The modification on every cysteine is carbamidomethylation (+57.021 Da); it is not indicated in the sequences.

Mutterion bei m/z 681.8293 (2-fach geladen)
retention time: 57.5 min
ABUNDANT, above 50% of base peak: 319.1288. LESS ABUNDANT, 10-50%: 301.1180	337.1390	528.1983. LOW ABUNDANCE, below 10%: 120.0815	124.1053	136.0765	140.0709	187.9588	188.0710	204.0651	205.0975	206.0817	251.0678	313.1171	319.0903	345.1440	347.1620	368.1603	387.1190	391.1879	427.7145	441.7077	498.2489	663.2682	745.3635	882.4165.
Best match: TPIM(ox)TANHIYW
Confidence: moderate, 65%
Observed mass: 1361.644 Da
Fragment matches: immonium Y = 136.08; y1+ = 205.10; y2+ = 368.16; b8++ = 441.71; b9++ = 498.25; b7+ = 745.36; b8+ = 882.42

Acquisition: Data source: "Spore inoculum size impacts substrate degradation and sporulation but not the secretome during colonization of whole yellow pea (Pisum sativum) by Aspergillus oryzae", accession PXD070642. The study covers Lathyrus oleraceus and Aspergillus oryzae RIB40. Recorded for this sample: material: aqueous extract of colonized pea; time: 7 days; medium: whole yellow pea (solid-state fermentation). Protein digestion was performed with trypsin. Instrument for these spectra: Orbitrap Exploris 480.